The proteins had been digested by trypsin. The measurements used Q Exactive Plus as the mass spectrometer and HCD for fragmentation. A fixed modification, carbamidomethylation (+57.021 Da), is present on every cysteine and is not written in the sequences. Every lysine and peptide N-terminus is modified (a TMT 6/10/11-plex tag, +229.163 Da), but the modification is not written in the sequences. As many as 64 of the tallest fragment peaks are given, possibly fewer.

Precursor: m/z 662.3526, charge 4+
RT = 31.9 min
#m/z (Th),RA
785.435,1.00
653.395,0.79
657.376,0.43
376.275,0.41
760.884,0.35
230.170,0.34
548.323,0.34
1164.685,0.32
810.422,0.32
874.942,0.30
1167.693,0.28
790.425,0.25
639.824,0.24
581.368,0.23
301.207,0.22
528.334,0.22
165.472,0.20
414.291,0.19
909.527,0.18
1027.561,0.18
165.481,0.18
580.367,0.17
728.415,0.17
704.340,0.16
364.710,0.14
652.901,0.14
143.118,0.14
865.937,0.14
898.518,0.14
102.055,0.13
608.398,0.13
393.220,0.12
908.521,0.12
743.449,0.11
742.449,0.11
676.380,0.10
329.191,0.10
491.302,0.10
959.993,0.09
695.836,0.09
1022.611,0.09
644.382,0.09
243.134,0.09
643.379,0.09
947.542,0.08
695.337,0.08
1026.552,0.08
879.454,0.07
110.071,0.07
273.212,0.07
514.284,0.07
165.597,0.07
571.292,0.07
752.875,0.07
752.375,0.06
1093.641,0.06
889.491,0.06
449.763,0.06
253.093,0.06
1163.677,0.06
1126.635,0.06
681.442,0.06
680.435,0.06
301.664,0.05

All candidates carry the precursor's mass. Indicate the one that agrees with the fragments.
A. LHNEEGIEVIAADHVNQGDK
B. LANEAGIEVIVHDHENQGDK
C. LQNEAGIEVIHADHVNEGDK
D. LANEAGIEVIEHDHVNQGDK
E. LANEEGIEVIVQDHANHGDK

LANEAGIEVIEHDHVNQGDK, choice D. Matched b and y fragment ions: 9 for A, 18 for B, 5 for C, 23 for D and 6 for E.

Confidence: confident, 99%
Peak labels: immonium E (102.06) | immonium H (110.07) | intact tag (230.17) | int(IE) (243.13) | int(HD) (253.09) | y1 (376.28) | b2 (414.29) | y2 (491.30) | b3 (528.33) | y3 (548.32) | y8++ (571.29) | y9++ (639.82) | b4 (657.38) | y4 (676.38) | y10-H2O++ (695.34) | y10-NH3++ (695.84) | y10++ (704.34) | b5 (728.42) | y11-NH3++ (752.38) | y11-NH3++ M+1 (752.88) | y11++ (760.88) | b6 (785.44) | y5 (790.43) | y12++ (810.42) | y13-H2O++ (865.94) | y13++ (874.94) | b14++ (879.45) | y6 (889.49) | b7 (898.52) | y15++ (959.99) | y7 (1026.55) | b8 (1027.56) | b9 (1126.64)